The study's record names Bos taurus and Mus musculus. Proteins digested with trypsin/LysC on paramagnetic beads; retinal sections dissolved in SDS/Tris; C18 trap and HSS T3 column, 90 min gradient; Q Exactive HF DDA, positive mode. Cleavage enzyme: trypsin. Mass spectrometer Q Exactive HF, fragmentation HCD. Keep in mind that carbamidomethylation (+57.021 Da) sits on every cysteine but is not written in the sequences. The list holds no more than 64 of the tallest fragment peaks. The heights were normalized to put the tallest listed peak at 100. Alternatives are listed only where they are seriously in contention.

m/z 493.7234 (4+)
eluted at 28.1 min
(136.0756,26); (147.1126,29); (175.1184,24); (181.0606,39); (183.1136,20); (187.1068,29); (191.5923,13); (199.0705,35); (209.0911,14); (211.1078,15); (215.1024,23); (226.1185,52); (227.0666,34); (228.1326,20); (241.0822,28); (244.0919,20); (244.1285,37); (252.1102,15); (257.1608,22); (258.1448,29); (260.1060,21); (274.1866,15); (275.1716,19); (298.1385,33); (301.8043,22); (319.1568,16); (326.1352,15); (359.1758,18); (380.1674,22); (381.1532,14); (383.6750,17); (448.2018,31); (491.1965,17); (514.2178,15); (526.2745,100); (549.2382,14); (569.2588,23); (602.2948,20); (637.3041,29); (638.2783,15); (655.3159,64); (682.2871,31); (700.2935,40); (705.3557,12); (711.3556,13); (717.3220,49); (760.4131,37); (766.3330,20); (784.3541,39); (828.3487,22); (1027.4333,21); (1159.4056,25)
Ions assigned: {"y1": 147.1126, "internal DV-CO": 187.1068, "internal DV": 215.1024, "b2-H2O": 227.0666, "internal QV": 228.1326, "internal DQ": 244.0919, "internal DK": 244.1285, "internal GGH": 252.1102, "y2-H2O": 257.1608, "y2-NH3": 258.1448, "internal MQ": 260.1060, "y2": 275.1716, "y6-H2O++": 319.1568, "b3-H2O": 326.1352, "internal MQV": 359.1758, "internal GGHQ": 380.1674, "internal EGGH": 381.1532, "y7-H2O++": 383.6750, "y8-NH3++": 448.2018, "y9++": 514.2178, "y5": 526.2745, "b5-H2O": 569.2588, "y6-H2O": 637.3041, "y6-NH3": 638.2783, "y6": 655.3159, "b6-H2O": 700.2935, "y7-H2O": 766.3330, "y7": 784.3541, "b7-H2O": 828.3487, "y9": 1027.4333}
Leading candidate: EDVDKMQVDQEEGGHQK
Match probability: 90%
Chemical formula: C79H126N24O33S
Calculated monoisotopic mass: 1970.8640 Da
Mass error: +0.3 ppm
Backbone bonds with an ion: 6 of 16
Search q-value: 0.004
Protein's organism: Mus musculus
Observed mass: 1970.864 Da
Residues the ladder does not order: E1-V8, D9-Q10, G13-H15